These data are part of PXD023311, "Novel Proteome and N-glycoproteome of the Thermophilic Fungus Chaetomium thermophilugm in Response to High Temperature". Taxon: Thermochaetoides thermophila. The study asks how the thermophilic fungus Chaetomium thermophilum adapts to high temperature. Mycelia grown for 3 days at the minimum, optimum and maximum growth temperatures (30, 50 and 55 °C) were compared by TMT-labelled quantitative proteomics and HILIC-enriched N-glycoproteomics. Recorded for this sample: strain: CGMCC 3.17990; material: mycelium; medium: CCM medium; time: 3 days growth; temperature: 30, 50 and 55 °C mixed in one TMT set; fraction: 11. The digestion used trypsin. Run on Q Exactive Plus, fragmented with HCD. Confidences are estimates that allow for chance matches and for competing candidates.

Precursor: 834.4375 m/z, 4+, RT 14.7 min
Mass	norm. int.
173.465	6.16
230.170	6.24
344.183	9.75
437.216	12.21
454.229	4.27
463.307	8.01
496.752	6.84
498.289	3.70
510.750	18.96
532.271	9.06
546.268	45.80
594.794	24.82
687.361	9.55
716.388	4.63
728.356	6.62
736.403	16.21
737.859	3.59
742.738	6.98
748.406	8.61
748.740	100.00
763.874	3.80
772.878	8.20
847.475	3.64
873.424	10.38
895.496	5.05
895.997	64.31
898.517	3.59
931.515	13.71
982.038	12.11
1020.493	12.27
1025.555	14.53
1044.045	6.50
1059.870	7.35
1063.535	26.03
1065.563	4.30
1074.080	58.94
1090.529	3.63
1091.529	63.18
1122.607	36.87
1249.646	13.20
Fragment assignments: y2 +SK(tmt) (463.307), y5 +GSE (736.403), y10 (1249.646), y12++ +SK(tmt) (847.475), y13++ +P (895.997), y14++ +A (931.515), y15++ +T (982.038), y16++ +S (1025.555), y17++ +P (1074.080), y17+++ (716.388), y18++ +P (1122.607), y18+++ (748.740), b4 (687.361), b4++ (344.183), b6 +GE (873.424), b6++ (437.216), b7 +F (1020.493), b7++ (510.750), b8 +A (1091.529), b8++ (546.268), b9++ +P (594.794), b13++ (772.878), y17-NH3++ (1065.563), b12-H2O++ (728.356), b13-H2O++ (763.874), a8 (1063.535), PPSTA internal (454.229), cleaved tag (230.170)
Ranked matches:
1. (tmt)-RGEDGEFAPPSTAPSK(tmt)PTSEVGSESK(tmt): high, 99%
Modifications: a TMT 6/10/11-plex tag on the N-terminus, a TMT 6/10/11-plex tag on K16 and a TMT 6/10/11-plex tag on K26; Elemental formula: C135[13C]12H235N34[15N]3O50; Calculated monoisotopic mass: 3333.7297 Da; Mass error: -2.6 ppm; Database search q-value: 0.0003; From protein: R3H domain-containing protein (CTHT_0052000, G0SDJ4); Location: 377-402; Species: Chaetomium thermophilum; Observed mass: 3333.721 Da; Order taken from the database: R1-D4, G5-E6, S15-K16, P17-V21, G22-E24, S25-K26